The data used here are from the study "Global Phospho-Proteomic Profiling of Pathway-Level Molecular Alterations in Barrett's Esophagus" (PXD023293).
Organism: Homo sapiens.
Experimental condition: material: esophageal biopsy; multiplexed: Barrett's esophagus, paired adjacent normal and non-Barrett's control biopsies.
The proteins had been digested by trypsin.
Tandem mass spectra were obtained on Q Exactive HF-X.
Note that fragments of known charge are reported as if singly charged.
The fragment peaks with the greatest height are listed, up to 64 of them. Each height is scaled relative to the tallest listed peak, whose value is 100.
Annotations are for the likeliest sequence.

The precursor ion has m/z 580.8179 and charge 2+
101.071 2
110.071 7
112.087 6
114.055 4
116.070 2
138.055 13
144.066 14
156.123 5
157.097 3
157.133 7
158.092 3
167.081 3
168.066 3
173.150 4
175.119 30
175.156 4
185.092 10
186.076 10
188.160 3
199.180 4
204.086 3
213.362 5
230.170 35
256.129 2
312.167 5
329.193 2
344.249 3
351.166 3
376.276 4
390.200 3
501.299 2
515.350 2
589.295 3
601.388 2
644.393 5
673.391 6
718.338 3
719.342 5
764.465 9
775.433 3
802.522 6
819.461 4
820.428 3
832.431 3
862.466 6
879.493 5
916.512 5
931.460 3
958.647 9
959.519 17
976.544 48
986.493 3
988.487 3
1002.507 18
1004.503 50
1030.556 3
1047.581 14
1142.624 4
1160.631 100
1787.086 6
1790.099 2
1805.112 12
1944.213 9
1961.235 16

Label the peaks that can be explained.
112.087 R-NH3 immonium
114.055 b1
157.097 a2
158.092 y1-NH3
167.081 b2-H2O
175.119 y1
185.092 b2
230.170 tag ion
256.129 int(APS)
351.166 b4-H2O
644.393 y3-NH3
673.391 int(PSMK(tmt))
775.433 y4-NH3
862.466 y5-NH3
879.493 y5
959.519 y6-NH3
976.544 y6
1030.556 y7-NH3
1047.581 y7
1160.631 parent

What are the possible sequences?
(ac)-AAPSMK(tmt)ER
Match confidence: high

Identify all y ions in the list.
y1, y5, y6 and y7.

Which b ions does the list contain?
b1 and b2.

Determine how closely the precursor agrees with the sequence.
Calculated m/z: 580.8184; error: -0.8 ppm.

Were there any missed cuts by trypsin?
missed=1; after K6.